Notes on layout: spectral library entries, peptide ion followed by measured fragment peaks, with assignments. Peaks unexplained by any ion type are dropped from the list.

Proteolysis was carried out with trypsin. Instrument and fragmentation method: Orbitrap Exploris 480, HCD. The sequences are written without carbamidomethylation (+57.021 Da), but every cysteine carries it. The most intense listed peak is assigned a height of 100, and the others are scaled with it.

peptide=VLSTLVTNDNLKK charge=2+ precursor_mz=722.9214
129.1021;17 y1-H2O
130.0858;5 y1-NH3
147.1124;15 y1
185.1644;87 a2
189.0864;5 int ST
201.1232;5 int LS
213.1593;58 b2
215.1384;5 int TL
275.2072;9 y2
282.1808;7 b3-H2O
284.1597;19 int LST-H2O
300.1915;12 b3
302.1705;10 int LST
383.2279;23 b4-H2O
401.2381;16 b4
415.2557;6 int LSTL
466.2652;5 y8²⁺
486.3288;9 a5
496.3125;11 b5-H2O
502.3364;9 y4
514.3236;14 b5
522.8055;8 y9²⁺
573.3289;11 y10²⁺
607.8414;5 y11-H2O²⁺
616.8447;43 y11²⁺
673.3875;17 y12²⁺
713.9184;11 p-H2O²⁺
731.4034;19 y6
815.4235;7 y7-NH3
832.4507;85 y7
913.5082;4 y8-H2O
914.5001;7 y8-NH3
931.5182;100 y8
1044.6029;40 y9
1145.6500;25 y10
1214.6741;5 y11-H2O
1215.6632;6 y11-NH3
1232.6826;87 y11
Assignment confidence: 0.99

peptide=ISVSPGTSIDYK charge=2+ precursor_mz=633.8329
129.1021;7 y1-H2O
130.0863;3 y1-NH3
136.0755;43 imm. Y
147.1125;9 y1
159.1122;10 int SV-CO
173.1281;18 a2
183.1126;9 b2-H2O
187.1073;18 int SV
201.1229;36 b2
256.1284;6 int PGT
274.1395;12 int SVS
282.1808;28 b3-H2O
300.1916;7 b3
310.1754;17 y2
359.2274;3 a4
369.2120;7 b4-H2O
387.2218;11 b4
425.2010;7 y3
431.7184;3 y8-H2O²⁺
440.7230;33 y8²⁺
475.2347;3 y9-H2O²⁺
484.2392;12 y9²⁺
538.2881;3 y4
571.2706;17 int PGTSID
625.3231;7 y5
726.3617;5 y6
783.3912;16 y7
862.4324;5 y8-H2O
880.4391;100 y8
949.4623;3 y9-H2O
967.4702;58 y9
1066.5364;19 y10
1153.5695;22 y11
Assignment confidence: 0.99

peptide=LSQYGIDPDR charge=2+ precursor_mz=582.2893
101.0707;77 imm. Q
136.0755;32 imm. Y
173.1282;15 a2
175.1186;30 y1
183.1124;10 b2-H2O
201.1229;22 b2
311.1712;19 b3-H2O
329.1813;11 b3
387.1979;100 y3
473.2238;25 y8-H2O²⁺
502.2244;31 y4
615.3080;12 y5
672.3300;88 y6
835.3928;90 y7
946.4248;13 y8-NH3
963.4534;16 y8
1050.4836;23 y9
Assignment confidence: 0.99